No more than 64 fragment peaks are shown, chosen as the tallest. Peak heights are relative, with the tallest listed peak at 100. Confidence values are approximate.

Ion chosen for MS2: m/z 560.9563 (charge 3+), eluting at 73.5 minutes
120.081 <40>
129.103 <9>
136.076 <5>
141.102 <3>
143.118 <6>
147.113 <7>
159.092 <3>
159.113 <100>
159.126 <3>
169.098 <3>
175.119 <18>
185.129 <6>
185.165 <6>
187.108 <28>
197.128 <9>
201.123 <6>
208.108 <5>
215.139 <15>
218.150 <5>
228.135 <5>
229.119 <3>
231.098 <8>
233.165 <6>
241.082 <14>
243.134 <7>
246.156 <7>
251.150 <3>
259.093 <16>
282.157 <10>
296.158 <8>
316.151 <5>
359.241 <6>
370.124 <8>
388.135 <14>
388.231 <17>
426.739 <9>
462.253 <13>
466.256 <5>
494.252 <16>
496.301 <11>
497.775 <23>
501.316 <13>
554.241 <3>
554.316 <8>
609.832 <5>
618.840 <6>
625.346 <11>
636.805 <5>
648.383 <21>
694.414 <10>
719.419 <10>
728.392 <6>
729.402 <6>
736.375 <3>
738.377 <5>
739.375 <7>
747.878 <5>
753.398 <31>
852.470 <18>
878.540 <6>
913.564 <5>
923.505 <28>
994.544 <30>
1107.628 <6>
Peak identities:
ion	m/z
a2	159.113
b2-H2O	169.098
y1	175.119
internal-IA	185.129
b2	187.108
internal-VE-CO	201.123
internal-EI-CO	215.139
internal-VQ	228.135
internal-VE	229.119
internal-EE-CO	231.098
internal-EE-H2O	241.082
internal-EI	243.134
y2	246.156
internal-HL	251.150
internal-EE	259.093
b3	316.151
y3	359.241
internal-EEE-H2O	370.124
internal-EEE	388.135
y7++	426.739
y8++	462.253
y4	496.301
y9++	497.775
y10++	554.316
y11-H2O++	609.832
y11++	618.840
y5	625.346
y6-NH3	736.375
y13-NH3++	739.375
y13++	747.878
y6	753.398
y7	852.470
y8	923.505
y9	994.544
y10	1107.628
Call: SVEEEIAAVQEHLAR
Chance of being right: 99%
Alternatives: none close
Theoretical neutral mass: 1679.8479 Da
Precursor error: -0.5 ppm
Protein: 2-keto-myo-inositol dehydratase (Pden_1674, A1B2M7)
Residues: 78-92
Order taken from the database: S1-V2

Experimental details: The sample under study is from Paracoccus denitrificans SD1. Experimental condition: material: cells. Digestion was done with trypsin. How were the spectra acquired? On Orbitrap Exploris 480, using HCD.